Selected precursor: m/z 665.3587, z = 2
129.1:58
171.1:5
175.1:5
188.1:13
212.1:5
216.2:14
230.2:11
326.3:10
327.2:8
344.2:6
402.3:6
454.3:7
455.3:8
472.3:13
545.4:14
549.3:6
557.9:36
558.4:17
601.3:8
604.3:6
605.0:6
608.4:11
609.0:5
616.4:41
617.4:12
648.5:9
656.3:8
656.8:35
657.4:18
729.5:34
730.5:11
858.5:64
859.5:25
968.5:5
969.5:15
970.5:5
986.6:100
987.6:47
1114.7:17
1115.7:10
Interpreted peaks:
175.1  y1
188.1  a2
216.2  b2
326.3  b3-H2O
344.2  b3
402.3  y3
454.3  b4-H2O
455.3  b4-NH3
472.3  b4
545.4  y4
557.9  y9++
601.3  b5
608.4  y10++
616.4  y5
617.4  y5 M+1
656.8  precursor-H2O++
729.5  y6
730.5  y6 M+1
858.5  y7
859.5  y7 M+1
968.5  y8-H2O
969.5  y8-NH3
970.5  y8-NH3 M+1
986.6  y8
987.6  y8 M+1
1114.7  y9
1115.7  y9 M+1
Best hit: NTKQEIAE(me)INR (prob. 90%)
Chemical formula: C55H96N18O20
Theoretical neutral mass: 1328.7048 Da
Bonds covered: 9 of 10
Order taken from the database: I9-N10

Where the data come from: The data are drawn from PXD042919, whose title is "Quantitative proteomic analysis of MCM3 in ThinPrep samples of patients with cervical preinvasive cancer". This one is from Homo sapiens. Recorded for this sample: material: cervical cytology cells (ThinPrep liquid-based sample); method: Orbitrap Fusion, DDA. Cleaved with trypsin. Low-resolution MS/MS; allow 0.5 m/z on fragment masses.